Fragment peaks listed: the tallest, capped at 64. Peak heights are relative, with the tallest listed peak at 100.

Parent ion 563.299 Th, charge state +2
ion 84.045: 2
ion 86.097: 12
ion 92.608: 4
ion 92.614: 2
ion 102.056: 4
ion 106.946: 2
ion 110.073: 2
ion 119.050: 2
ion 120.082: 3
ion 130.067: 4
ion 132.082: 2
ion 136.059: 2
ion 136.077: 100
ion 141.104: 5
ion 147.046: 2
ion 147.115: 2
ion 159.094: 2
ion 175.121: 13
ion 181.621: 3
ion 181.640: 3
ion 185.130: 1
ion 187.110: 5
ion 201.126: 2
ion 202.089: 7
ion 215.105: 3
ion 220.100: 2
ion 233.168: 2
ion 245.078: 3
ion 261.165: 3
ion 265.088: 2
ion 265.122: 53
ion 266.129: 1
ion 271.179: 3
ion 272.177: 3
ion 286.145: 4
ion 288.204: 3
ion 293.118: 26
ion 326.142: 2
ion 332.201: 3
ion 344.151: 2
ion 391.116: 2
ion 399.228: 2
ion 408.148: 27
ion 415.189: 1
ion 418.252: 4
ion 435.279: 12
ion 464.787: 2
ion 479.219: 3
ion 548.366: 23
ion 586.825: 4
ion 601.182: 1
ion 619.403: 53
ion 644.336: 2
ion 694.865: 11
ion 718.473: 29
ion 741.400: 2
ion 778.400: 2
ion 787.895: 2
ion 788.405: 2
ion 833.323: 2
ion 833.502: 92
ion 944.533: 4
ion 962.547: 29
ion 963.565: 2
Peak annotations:
  175.12 y1
  435.28 y3
  548.37 y4
  619.40 y5
  718.47 y6
  833.50 y7
  962.55 y8
  293.12 b2
  408.15 b3
  271.18 y2-NH3
  418.25 y3-NH3
  944.53 y8-H2O
  265.12 a2
  185.13 internal-AL
  187.11 internal-DV-CO
  215.11 internal-DV
  233.17 internal-LF-CO
  261.17 internal-LF
  286.15 internal-DVA
  326.14 internal-EDV-H2O
  332.20 internal-ALF
  344.15 internal-EDV
  399.23 internal-DVAL
  415.19 internal-EDVA
  84.05 Imm-E-H2O
  86.10 Imm-L/I
  102.06 Imm-E
  120.08 Imm-F
  136.08 Imm-Y
Top candidate: YEDVALFLR
Confidence: high, 99%
Formula: C53H80N12O15 | Calculated mass: 1124.5866 Da | Explained intensity: 84% | Neutral mass: 1124.583 Da | Specificity: one end was not made by the enzyme

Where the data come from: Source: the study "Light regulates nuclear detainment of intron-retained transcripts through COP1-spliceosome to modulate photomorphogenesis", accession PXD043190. Biological source: Arabidopsis thaliana. Sample conditions: genotype: DCS3 overexpression (HA tag); treatment: immunoprecipitation bait DCS3 (HA tag). Digestion enzyme: trypsin. Mass spectrometer: Orbitrap Fusion. Fragmentation method: HCD.